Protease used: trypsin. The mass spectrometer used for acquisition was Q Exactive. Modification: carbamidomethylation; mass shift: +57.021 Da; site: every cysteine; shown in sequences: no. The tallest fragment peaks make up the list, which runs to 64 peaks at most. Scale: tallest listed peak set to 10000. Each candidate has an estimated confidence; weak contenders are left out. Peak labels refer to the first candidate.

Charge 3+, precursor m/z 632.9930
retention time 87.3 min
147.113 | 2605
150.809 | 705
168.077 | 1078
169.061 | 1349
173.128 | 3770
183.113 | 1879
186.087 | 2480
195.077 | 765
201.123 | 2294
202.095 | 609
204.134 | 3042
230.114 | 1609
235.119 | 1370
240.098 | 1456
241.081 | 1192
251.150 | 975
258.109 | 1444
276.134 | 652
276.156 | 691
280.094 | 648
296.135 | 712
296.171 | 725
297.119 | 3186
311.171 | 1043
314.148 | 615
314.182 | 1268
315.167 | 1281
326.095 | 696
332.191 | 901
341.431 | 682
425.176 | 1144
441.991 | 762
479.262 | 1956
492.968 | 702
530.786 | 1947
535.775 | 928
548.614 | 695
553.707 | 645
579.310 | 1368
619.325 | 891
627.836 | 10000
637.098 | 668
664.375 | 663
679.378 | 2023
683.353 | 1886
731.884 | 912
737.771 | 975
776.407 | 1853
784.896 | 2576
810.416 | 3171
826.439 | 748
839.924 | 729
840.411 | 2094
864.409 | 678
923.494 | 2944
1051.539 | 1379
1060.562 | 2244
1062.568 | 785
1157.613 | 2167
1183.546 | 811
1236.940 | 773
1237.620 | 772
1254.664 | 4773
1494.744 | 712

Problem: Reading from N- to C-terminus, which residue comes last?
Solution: Residue: lysine (K).

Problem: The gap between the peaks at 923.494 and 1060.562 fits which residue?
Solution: Gap 137.068: histidine (H), residue mass 137.059.

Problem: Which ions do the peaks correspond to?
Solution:
147.113: y1+ +K
204.134: y2+ +G
332.191: y3+ +Q
479.262: y4+ +F
679.378: y6+ +SL
810.416: y7+ +M
923.494: y8+ +L
1060.562: y9+ +H
530.786: y9++
1157.613: y10+ +P
579.310: y10++
1254.664: y11+ +P
627.836: y11++
784.896: y14++ +GQE
201.123: b2+ +VT
314.182: y3-H2O+
315.167: y3-NH3+
619.325: y11-NH3++
683.353: y12-H2O++
1494.744: y13-NH3+
839.924: y15-H2O++
840.411: y15-NH3++
183.113: b2-H2O+
311.171: b3-H2O+
173.128: a2+
186.087: int. QG
230.114: int. TQ
235.119: int. PH
240.098: int. QE-H2O
251.150: int. HL
258.109: int. QE
276.134: int. FQ
314.148: int. QGQ

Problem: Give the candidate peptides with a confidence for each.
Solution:
1. VTQGQEPPHLMSLFQGK (99%)

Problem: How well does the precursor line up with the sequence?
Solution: The calculated m/z is 632.9927, so the error is +0.4 ppm.

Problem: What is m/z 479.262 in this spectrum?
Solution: It is y4+ at m/z 479.262: the last 4 residues (FQGK), charge 1+.